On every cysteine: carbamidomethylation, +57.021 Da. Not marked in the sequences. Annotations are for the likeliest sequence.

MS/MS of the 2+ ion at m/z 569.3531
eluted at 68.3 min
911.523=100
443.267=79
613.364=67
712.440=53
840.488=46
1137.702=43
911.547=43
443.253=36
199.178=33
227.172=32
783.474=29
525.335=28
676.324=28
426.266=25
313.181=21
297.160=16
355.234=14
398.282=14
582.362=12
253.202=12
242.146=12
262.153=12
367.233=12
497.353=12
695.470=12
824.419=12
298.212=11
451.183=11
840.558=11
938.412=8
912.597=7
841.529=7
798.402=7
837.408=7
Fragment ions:
- 443.267: y4
- 613.364: y6
- 712.440: y7
- 783.474: y8
- 840.488: y9
- 911.523: y10
- 227.172: b2
- 298.212: b3
- 355.234: b4
- 426.266: b5
- 525.335: b6
- 582.362: b7
- 199.178: a2
- 1137.702: precursor
- 367.233: internal VGIP
Sequences that fit: {"LLAGAVGIPQAK": "secure, 99%"}
Mods: none
Elemental formula: C52H92N14O14
Precursor mass error: -0.1 ppm
Share of listed intensity explained: 67%
Bonds covered: 7 of 11
Protein: non-specific serine/threonine protein kinase (D915_010101, A0A4E0QVK5)
Residues: 20-31
Order not shown by the fragments: P9-K12

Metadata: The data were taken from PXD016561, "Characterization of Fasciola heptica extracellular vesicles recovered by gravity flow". Material from Fasciola hepatica was analysed. Experimental condition: material: extracellular vesicles from excretory-secretory products; time: adult stage, 5 h culture; extract: gravity flow dialysis isolation. Digestion: trypsin.